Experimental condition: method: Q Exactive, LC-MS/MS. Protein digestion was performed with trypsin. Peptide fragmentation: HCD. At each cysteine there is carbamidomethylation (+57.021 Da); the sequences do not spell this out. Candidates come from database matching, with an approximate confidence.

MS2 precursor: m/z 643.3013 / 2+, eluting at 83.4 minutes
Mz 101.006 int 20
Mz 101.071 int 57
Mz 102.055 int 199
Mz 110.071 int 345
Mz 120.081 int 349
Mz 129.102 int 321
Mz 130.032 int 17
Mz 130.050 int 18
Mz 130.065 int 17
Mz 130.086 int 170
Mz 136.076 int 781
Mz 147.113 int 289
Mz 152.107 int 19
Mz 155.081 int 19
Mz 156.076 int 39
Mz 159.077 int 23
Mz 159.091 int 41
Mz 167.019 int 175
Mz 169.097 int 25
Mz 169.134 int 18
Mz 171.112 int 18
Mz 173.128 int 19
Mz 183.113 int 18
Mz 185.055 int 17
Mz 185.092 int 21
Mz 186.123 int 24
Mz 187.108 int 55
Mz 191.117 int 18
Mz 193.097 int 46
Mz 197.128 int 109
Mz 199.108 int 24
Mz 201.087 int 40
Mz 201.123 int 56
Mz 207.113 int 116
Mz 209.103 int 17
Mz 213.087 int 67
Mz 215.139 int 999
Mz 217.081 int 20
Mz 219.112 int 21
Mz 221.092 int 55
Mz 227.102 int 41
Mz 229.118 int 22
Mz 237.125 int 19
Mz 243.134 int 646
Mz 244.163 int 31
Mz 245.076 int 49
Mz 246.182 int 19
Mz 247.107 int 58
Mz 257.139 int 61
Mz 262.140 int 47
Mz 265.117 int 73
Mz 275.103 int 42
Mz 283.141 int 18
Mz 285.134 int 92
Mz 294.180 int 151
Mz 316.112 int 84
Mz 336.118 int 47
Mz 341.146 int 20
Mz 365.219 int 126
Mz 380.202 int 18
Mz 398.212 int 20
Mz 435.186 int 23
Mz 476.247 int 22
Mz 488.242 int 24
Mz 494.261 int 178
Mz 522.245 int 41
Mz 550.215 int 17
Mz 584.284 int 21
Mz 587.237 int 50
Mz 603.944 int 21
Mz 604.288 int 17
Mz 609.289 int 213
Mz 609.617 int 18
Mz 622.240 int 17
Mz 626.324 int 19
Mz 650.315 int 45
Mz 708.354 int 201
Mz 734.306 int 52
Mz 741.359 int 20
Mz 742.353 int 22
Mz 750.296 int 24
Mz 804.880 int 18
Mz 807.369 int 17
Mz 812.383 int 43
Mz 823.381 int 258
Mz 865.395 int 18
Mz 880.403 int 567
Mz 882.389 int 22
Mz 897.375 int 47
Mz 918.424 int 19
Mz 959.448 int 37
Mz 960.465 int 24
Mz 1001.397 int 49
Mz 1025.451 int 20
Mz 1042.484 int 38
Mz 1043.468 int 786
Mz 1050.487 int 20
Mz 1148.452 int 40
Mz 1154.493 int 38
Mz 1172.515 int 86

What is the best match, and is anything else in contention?
LEYGN(deam)VDEAFK
Certainty: 99%
Runners-up: -

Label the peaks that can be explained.
* 215.14 = a(2)
* 1043.47 = y(9)
* 136.08 = immonium Y
* 243.13 = b(2)
* 880.40 = y(8)
* 120.08 = immonium F
* 129.10 = y(1)-H2O
* 147.11 = y(1)
* 823.38 = y(7)
* 609.29 = y(5)
* 708.35 = y(6)
* 102.06 = immonium E
* 494.26 = y(4)
* 130.09 = y(1)-NH3
* 294.18 = y(2)
* 365.22 = y(3)
* 1172.52 = y(10)
* 316.11 = internal-DEA
* 221.09 = internal-YG
* 245.08 = internal-DE
* 336.12 = internal-YGN(deam)
* 193.10 = internal-YG-CO
* 201.09 = internal-EA
* 1154.49 = y(10)-H2O
* 435.19 = internal-YGN(deam)V
* 476.25 = y(4)-H2O
* 219.11 = internal-AF
* 217.08 = internal-DE-CO
* 1025.45 = y(9)-H2O
* 191.12 = internal-AF-CO

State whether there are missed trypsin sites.
It has none.